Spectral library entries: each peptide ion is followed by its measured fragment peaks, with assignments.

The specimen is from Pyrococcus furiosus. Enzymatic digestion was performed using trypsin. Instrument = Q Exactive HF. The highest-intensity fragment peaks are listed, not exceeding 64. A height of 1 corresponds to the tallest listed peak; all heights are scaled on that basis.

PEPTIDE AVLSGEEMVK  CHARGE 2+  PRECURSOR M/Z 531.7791
129.1017		0.055 y1-H2O
143.1177		0.867 a2
147.1127		0.136 y1
171.1128		0.357 b2
173.1288		0.075 internal LS-CO
175.1188		0.045
201.1226		0.044 internal LS
205.4564		1.000
206.7119		0.306
246.1813		0.078 y2
357.4127		0.034
362.1996		0.078
389.0974		0.033
403.1424		0.071 internal SGEE
501.3806		0.036
506.2640		0.037 y4
534.1852		0.063
551.2612		0.040
676.6591		0.040
692.3234		0.163 y6
779.3547		0.365 y7
780.3680		0.062
827.4335		0.045
833.8195		0.034
837.5036		0.038
892.4366		0.169 y8
961.5221		0.045
Reliability: confident

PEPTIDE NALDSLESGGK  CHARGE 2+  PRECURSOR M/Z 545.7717
110.0715		0.208
112.0756		0.034
113.0711		0.097
120.0812		0.077
126.1280		0.042
128.1072		0.307
129.1053		0.455
130.0929		0.249
131.1380		0.039
136.0760		0.054
141.0686		0.388
142.1224		0.149
143.1181		0.152
147.1129		0.204 y1
152.1076		0.050
157.1330		0.105
158.0927		1.000 a2
159.0881		0.224
171.0763		0.038
173.1283		0.040 internal SL-CO
175.1194		0.111
186.0874		0.632 b2
187.1441		0.180
197.1292		0.061
201.1231		0.058 internal SL
204.1341		0.123 y2
206.6771		0.523
214.1189		0.076
215.1390		0.170
225.1226		0.061
226.1196		0.144
228.0987		0.045
230.1699		0.130
240.1331		0.144
254.1489		0.055
261.1551		0.250 y3
262.1503		0.410
270.1421		0.031
282.1425		0.052 b3-NH3
285.8910		0.035
298.1389		0.060
299.1707		0.200 b3
322.6940		0.041
333.1583		0.031
348.1861		0.497 y4
376.2767		0.055
393.2043		0.044
423.2248		0.061
445.1905		0.050 internal DSLE
459.2221		0.074 y5-H2O
477.2317		0.193 y5
490.3181		0.075
502.2274		0.046
590.3109		0.107 y6
648.3292		0.170
662.3574		0.042
677.3476		0.316 y7
760.4108		0.058
774.3688		0.049 y8-H2O
792.3711		0.608 y8
847.4503		0.044
905.4543		0.298 y9
986.4698		0.037
Reliability: confident